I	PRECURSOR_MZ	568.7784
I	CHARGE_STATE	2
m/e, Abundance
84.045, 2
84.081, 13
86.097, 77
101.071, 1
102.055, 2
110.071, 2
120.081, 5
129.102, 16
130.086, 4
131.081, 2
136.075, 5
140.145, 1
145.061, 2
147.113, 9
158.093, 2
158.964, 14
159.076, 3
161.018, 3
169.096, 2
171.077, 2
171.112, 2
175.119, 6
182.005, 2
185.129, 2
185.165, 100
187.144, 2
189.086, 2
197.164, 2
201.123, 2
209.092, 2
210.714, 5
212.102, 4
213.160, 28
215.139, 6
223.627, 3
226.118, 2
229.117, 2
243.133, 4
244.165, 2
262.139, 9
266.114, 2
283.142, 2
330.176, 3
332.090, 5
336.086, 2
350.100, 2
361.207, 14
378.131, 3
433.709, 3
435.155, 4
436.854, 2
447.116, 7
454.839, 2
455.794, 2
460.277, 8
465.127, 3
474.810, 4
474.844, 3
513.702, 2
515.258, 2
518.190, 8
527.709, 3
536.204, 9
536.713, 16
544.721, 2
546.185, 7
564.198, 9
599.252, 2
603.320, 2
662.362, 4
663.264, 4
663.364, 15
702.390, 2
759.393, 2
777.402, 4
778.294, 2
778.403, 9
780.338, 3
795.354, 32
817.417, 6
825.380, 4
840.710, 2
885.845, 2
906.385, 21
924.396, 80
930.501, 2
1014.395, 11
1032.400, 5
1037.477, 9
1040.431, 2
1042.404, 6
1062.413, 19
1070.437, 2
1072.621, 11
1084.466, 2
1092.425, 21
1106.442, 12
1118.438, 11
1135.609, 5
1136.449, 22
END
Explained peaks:
m/z 147.11: y_1 +K
m/z 262.14: y_2 +D
m/z 361.21: y_3 +V
m/z 460.28: y_4 +V
m/z 795.35: y_7 +GM[Dioxidation]D
m/z 924.40: y_8 +E
m/z 1037.48: y_9 +I
m/z 213.16: b_2 +VI
m/z 129.10: y_1-H2O
m/z 130.09: y_1-NH3
m/z 906.39: y_8-H2O
m/z 185.17: a_2
m/z 215.14: int(IE-CO)
m/z 243.13: int(IE)
m/z 332.09: int(EGM[Dioxidation]-H2O)
m/z 336.09: int(GM[Dioxidation]D)
m/z 350.10: int(EGM[Dioxidation])
m/z 378.13: int(M[Dioxidation]DV)
m/z 435.16: int(GM[Dioxidation]DV)
m/z 465.13: int(EGM[Dioxidation]D)
m/z 84.05: immonium E-H2O
m/z 84.08: immonium K-NH3
m/z 86.10: immonium L/I
m/z 102.06: immonium E
Leading candidate: VIEGM[Dioxidation]DVVDK (0.85)
Calculated mass: 1135.5431 Da
Share of listed intensity explained: 56%
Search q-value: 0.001
Precursor neutral mass: 1135.542 Da
Order not shown by the fragments: G4-D6

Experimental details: Source species: Nitrososphaera viennensis EN76. Enzymatic digestion was performed using trypsin. Acquired on Q Exactive HF. The peak lists were processed by MaxQuant, which moves fragments of known charge to their 1+ m/z.